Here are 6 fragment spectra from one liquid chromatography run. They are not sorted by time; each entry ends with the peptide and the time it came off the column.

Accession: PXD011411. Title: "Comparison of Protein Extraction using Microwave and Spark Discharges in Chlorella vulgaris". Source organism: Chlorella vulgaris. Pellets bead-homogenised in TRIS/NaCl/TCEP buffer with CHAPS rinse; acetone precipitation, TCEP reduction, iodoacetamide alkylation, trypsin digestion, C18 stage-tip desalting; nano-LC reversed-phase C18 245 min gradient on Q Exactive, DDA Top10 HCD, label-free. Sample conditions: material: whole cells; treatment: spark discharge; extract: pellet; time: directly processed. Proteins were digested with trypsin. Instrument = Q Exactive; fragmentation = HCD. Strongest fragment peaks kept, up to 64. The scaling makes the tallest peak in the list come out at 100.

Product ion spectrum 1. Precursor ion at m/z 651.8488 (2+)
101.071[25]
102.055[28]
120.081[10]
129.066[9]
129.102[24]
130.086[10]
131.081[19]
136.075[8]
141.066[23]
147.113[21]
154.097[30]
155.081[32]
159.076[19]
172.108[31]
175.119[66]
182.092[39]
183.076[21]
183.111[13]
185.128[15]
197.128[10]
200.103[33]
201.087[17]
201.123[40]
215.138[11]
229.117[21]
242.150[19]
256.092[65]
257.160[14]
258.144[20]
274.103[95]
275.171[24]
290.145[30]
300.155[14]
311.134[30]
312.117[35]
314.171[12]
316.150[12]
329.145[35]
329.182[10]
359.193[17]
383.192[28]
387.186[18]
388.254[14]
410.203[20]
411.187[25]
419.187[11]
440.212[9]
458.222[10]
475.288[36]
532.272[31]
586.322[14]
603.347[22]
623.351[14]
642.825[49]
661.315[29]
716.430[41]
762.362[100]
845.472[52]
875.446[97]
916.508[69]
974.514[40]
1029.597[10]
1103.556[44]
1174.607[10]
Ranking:
1) ASDLAELQSLQK, 99%
Interpreted peaks: 274.103 [b3], 916.508 [y8], 256.092 [b3-H2O], 845.472 [y7], 716.430 [y6], 475.288 [y4], 102.055 [imm(E)], 101.071 [imm(Q)], 129.102 [y1-H2O], 275.171 [y2], 141.066 [b2-H2O], 603.347 [y5], 147.113 [y1], 258.144 [y2-NH3], 131.081 [a2], 159.076 [b2], 387.186 [b4], 359.193 [a4], 300.155 [int(DLA)], 257.160 [y2-H2O], 388.254 [y3], 586.322 [y5-NH3], 314.171 [int(LAE)], 316.150 [int(SDL)], 329.182 [int(LQS)], 1029.597 [y9], 458.222 [b5], 130.086 [y1-NH3], 440.212 [b5-H2O]
Probable co-eluting peptide: QAEVLTEIEDR, charge 2, m/z 651.83; its peaks: 175.119 [y1], 200.103 [b2], 290.145 [y2], 329.145 [b3], 419.187 [y3], 532.272 [y4], 661.315 [y5], 762.362 [y6], 875.446 [y7], 974.514 [y8], 1103.556 [y9]
tR = 72.3 min

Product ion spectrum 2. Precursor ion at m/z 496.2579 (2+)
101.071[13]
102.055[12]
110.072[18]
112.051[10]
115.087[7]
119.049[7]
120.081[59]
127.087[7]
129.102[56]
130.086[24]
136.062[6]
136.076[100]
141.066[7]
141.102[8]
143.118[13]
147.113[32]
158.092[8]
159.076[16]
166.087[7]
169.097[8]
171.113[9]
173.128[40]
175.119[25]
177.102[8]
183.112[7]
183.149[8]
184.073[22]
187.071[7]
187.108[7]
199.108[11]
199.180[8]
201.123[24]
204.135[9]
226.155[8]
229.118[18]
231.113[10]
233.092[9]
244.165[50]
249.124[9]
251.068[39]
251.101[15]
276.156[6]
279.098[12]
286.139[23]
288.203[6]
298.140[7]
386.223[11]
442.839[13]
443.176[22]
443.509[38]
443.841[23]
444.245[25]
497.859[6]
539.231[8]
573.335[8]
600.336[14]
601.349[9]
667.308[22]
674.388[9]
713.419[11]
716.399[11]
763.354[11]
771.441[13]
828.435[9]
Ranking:
1) YDIGDLAPK, 99%
Interpreted peaks: 136.076 [imm(Y)], 129.102 [y1-H2O], 244.165 [y2], 147.113 [y1], 130.086 [y1-NH3], 286.139 [int(DIG)], 251.101 [a2], 600.336 [y6], 279.098 [b2], 713.419 [y7], 226.155 [y2-H2O]
tR = 80.6 min

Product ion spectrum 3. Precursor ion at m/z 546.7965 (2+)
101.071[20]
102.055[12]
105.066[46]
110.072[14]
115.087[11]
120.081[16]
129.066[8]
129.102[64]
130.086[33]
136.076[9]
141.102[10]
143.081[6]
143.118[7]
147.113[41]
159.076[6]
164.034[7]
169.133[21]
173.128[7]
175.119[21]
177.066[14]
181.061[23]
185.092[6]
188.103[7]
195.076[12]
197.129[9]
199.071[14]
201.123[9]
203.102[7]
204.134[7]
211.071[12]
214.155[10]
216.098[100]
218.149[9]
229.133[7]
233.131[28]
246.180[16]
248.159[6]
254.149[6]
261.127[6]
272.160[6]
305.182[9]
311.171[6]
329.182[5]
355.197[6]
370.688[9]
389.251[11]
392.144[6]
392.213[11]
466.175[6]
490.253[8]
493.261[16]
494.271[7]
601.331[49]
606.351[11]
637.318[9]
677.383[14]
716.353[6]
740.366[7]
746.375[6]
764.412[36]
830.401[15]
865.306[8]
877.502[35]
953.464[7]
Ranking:
1) SQISAITSSAK, 99%
Interpreted peaks: 216.098 [b2], 129.102 [y1-H2O], 147.113 [y1], 764.412 [y8], 877.502 [y9], 130.086 [y1-NH3], 101.071 [imm(Q)], 493.261 [y5], 199.071 [b2-NH3], 677.383 [y7], 606.351 [y6], 392.213 [y4], 201.123 [y2-NH3], 305.182 [y3], 218.149 [y2], 188.103 [a2], 254.149 [int(ISA-H2O)], 311.171 [b3-H2O], 272.160 [int(ISA)], 329.182 [b3]
tR = 37.4 min

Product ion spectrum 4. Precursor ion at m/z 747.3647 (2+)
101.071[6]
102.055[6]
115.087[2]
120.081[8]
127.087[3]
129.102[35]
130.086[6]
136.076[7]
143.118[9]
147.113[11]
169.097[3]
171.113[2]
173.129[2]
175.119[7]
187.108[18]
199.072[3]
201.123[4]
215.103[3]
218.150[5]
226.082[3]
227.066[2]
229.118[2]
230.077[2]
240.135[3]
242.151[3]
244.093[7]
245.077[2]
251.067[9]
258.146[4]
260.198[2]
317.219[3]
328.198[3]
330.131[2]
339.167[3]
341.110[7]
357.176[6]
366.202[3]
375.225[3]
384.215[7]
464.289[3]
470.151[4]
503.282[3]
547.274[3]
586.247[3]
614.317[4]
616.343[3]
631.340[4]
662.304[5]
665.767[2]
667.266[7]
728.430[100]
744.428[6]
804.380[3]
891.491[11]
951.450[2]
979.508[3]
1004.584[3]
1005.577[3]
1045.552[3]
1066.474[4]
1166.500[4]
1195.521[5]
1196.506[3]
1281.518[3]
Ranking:
1) GLKEDFDAAAEEAK, 90%
Interpreted peaks: 129.102 [y1-H2O], 147.113 [y1], 143.118 [a2], 120.081 [imm(F)], 130.086 [y1-NH3], 102.055 [imm(E)], 662.304 [y12++], 1195.521 [y11], 218.150 [y2], 201.123 [y2-NH3], 1066.474 [y10], 804.380 [y8], 547.274 [y5], 951.450 [y9], 171.113 [b2]
Probable co-eluting peptide: EDNELFIQQVEK, charge 2, m/z 746.37; its peaks: 245.077 [b2], 375.225 [y3], 503.282 [y4], 631.340 [y5], 744.428 [y6], 891.491 [y7], 1004.584 [y8]
tR = 87.7 min

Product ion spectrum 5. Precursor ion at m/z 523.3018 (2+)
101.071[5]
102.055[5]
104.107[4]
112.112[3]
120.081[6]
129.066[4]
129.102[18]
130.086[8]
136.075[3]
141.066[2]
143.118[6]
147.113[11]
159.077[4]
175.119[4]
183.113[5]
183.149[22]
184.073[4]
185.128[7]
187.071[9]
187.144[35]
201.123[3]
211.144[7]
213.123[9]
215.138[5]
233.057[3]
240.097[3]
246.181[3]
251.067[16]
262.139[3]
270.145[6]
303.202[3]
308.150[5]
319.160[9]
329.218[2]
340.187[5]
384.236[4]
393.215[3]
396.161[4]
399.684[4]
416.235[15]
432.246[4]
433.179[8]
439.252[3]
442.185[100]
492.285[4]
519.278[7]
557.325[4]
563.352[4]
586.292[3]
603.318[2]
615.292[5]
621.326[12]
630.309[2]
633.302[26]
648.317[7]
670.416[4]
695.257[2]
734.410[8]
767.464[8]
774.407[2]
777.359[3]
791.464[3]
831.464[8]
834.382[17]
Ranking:
1) TIPLEVM[Oxidation]VK, 99%
Interpreted peaks: 187.144 [a2], 129.102 [y1-H2O], 416.235 [y7++], 621.326 [y5], 147.113 [y1], 831.464 [y7], 734.410 [y6], 767.464 [y7-CH4SO], 130.086 [y1-NH3], 215.138 [b2], 340.187 [int(PLE)], 102.055 [imm(E)], 670.416 [y6-CH4SO], 384.236 [y7-CH4SO++], 492.285 [y4], 557.325 [y5-CH4SO], 246.181 [y2], 393.215 [y3], 586.292 [int(PLEVM[Oxidation])], 439.252 [int(PLEV)], 329.218 [y3-CH4SO], 603.318 [y5-H2O]
tR = 67.4 min

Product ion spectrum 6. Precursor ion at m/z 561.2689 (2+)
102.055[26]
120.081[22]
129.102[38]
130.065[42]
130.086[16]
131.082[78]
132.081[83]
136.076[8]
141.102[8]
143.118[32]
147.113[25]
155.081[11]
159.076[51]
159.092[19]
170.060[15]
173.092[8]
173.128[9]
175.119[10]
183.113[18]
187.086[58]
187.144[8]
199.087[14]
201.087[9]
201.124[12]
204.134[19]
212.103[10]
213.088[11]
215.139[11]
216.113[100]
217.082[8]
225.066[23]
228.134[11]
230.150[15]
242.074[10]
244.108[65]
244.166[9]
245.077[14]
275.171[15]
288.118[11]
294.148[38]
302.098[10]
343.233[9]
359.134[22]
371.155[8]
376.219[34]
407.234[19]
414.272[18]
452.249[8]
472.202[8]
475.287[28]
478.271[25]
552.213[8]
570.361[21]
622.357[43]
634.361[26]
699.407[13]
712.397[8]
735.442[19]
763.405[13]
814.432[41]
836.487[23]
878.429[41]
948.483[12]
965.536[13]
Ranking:
1) GWDEGVALM[Oxidation]K, 99%
Interpreted peaks: 216.113 [a2], 244.108 [b2], 814.432 [y8-CH4SO], 878.429 [y8], 129.102 [y1-H2O], 294.148 [y2], 634.361 [y6], 102.055 [imm(E)], 147.113 [y1], 478.271 [y4], 359.134 [b3], 570.361 [y6-CH4SO], 407.234 [y3], 159.092 [imm(W)], 414.272 [y4-CH4SO], 130.086 [y1-NH3], 230.150 [y2-CH4SO], 699.407 [y7-CH4SO], 763.405 [y7], 228.134 [int(GVA)], 302.098 [int(DEG)], 343.233 [y3-CH4SO]
tR = 64.8 min